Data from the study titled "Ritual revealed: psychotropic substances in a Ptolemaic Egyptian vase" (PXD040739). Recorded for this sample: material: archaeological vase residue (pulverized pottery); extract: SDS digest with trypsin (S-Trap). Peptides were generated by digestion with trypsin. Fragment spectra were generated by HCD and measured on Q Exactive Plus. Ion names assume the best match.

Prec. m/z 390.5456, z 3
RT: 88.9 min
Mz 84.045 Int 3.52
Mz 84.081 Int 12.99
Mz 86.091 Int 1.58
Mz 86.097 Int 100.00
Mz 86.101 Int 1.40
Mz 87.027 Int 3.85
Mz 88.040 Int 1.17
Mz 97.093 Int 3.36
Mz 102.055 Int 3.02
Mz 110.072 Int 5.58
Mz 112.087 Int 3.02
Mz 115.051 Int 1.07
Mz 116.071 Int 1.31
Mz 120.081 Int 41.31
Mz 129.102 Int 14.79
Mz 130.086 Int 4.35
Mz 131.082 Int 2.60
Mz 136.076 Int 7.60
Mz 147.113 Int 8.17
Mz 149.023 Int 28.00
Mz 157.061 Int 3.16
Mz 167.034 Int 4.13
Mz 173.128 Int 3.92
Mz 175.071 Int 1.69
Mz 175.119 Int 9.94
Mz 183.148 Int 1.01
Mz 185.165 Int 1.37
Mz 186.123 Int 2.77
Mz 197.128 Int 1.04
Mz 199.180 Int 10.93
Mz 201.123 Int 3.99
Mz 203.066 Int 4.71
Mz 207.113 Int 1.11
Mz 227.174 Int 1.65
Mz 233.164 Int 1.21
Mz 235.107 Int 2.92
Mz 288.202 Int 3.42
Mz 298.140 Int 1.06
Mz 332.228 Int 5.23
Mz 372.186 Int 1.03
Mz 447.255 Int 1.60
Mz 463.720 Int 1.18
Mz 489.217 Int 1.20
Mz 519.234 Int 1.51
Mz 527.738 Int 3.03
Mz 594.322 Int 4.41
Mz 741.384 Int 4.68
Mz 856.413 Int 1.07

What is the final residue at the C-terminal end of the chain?
K = lysine.

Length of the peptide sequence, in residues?
Its length is 10 residues.

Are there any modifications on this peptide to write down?
The answer is no.

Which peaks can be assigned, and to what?
147.113 y1, 332.228 y3, 447.255 y4, 594.322 y5, 741.384 y6, 856.413 y7, 227.174 b2, 129.102 y1-H2O, 130.086 y1-NH3, 199.180 a2, 173.128 int. LS-CO, 175.071 int. SD-CO, 186.123 int. GK, 201.123 int. LS, 203.066 int. SD, 84.081 immonium K-NH3, 86.097 immonium L/I, 88.040 immonium D, 120.081 immonium F

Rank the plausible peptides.
LLSDFFDGKK (0.99)